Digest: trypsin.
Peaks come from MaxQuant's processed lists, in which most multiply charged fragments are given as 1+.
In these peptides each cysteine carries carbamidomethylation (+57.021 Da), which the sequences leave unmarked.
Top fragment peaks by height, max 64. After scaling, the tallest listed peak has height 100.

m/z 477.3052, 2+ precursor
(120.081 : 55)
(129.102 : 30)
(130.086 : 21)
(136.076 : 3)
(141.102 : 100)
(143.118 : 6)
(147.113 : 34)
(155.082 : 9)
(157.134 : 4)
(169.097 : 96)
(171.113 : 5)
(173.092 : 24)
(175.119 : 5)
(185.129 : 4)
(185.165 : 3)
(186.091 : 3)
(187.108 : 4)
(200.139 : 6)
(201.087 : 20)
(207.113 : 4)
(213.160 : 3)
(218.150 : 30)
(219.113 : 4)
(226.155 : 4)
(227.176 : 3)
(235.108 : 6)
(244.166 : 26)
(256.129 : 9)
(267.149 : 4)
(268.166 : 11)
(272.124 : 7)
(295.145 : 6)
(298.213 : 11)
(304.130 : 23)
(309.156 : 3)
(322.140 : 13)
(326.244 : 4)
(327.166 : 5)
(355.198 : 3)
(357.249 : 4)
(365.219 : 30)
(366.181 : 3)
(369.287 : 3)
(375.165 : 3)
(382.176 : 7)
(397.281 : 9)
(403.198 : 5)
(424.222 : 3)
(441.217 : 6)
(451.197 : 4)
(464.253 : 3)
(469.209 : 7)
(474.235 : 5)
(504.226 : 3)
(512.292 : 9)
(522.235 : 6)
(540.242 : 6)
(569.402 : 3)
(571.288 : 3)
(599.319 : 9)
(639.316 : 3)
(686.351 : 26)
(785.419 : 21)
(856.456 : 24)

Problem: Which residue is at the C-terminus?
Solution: Residue: lysine (K).

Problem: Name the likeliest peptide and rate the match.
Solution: AEALLVIPK
Conf.: near certain

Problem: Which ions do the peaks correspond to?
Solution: 129.102 -> y1-H2O; 130.086 -> y1-NH3; 147.113 -> y1; 173.092 -> a2; 201.087 -> b2; 226.155 -> y2-H2O; 244.166 -> y2; 272.124 -> b3; 357.249 -> y3; 569.402 -> y5